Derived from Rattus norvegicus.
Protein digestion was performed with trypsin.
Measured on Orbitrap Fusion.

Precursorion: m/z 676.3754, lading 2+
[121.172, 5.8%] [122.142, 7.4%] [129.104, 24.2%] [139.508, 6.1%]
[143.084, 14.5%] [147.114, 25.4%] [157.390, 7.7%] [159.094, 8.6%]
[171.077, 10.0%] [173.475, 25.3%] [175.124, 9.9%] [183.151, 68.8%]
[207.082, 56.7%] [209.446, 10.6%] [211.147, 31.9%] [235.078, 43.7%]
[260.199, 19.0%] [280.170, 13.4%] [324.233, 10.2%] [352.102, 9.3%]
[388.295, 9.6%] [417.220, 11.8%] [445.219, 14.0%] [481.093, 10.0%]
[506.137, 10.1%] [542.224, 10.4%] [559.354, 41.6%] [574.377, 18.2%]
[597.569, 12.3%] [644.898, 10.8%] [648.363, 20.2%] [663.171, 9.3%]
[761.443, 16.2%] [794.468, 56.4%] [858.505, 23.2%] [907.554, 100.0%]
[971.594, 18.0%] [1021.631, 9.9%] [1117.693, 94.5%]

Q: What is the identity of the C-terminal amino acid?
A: Lysine, written K.

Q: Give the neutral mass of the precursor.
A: That works out to 1350.736 Da: (m/z − 1.00728) × 2.

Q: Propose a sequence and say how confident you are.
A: {"M(+15.99)SPILGYWKIK": "secure"}

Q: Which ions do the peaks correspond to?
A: 129.104 = y1-H2O+, 147.114 = y1+, 159.094 = imm(W), 171.077 = b2-CH4SO+, 183.151 = PI-CO internal, 207.082 = a2+, 211.147 = PI internal, 235.078 = b2+, 260.199 = y2+, 324.233 = PIL internal, 388.295 = y3+, 417.220 = a4+, 445.219 = b4+, 559.354 = y9++, 574.377 = y4+, 794.468 = y6+, 907.554 = y7+, 1117.693 = y9+

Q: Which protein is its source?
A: Glutathione S-transferase class-mu 26 kDa isozyme (P08515, Schistosoma japonicum), residues 1 to 11.

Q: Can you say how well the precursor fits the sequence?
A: That is an error of -0.5 ppm, since the calculated m/z is 676.3758.

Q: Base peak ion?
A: At m/z 907.554 the ion is y7+, which denotes the last 7 residues (LGYWKIK), charge 1+.

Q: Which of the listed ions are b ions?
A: b2 and b4.